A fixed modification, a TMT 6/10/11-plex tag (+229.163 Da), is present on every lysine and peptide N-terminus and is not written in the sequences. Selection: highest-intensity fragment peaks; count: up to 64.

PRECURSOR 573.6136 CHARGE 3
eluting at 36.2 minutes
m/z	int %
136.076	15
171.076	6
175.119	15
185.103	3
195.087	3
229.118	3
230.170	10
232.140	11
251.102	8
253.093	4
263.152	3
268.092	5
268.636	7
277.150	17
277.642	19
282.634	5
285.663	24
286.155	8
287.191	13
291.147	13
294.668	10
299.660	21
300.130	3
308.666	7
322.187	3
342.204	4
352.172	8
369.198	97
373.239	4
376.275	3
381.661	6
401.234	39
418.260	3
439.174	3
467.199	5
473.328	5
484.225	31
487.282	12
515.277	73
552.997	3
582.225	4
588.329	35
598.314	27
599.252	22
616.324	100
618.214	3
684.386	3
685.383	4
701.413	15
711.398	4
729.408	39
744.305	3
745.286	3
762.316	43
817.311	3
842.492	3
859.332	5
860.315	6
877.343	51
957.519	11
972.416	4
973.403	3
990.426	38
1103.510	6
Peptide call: GNNTLLDYDDHGR 99%
Intensity explained: 81% | Bonds covered: 12 of 12 | Precursor neutral mass: 1717.819 Da
Fragment matches: 136.076 imm Y, 175.119 y1, 185.103 y3++, 195.087 HG internal, 229.118 LD internal, 230.170 tag ion, 232.140 y2, 253.093 DH internal, 287.191 b1, 300.130 y5++, 342.204 LLD internal, 352.172 y3-NH3, 369.198 y3, 373.239 a2, 381.661 y6++, 401.234 b2, 439.174 y7++, 467.199 y4-NH3, 484.225 y4, 487.282 a3, 515.277 b3, 582.225 y5-NH3, 588.329 a4, 598.314 b4-H2O, 599.252 y5, 616.324 b4, 701.413 a5, 711.398 b5-H2O, 729.408 b5, 744.305 y6-H2O, 745.286 y6-NH3, 762.316 y6, 842.492 b6, 859.332 y7-H2O, 860.315 y7-NH3, 877.343 y7, 957.519 b7, 972.416 y8-H2O, 973.403 y8-NH3, 990.426 y8, 1103.510 y9

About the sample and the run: This one is from Drosophila melanogaster. Experimental condition: run type: fraction series; strain: w1118; material: thorax (skeletal muscle), male; mixed conditions: age 1 week and 8 weeks; fraction: 5. Enzyme: trypsin. Recorded with HCD fragmentation (instrument: Orbitrap Fusion).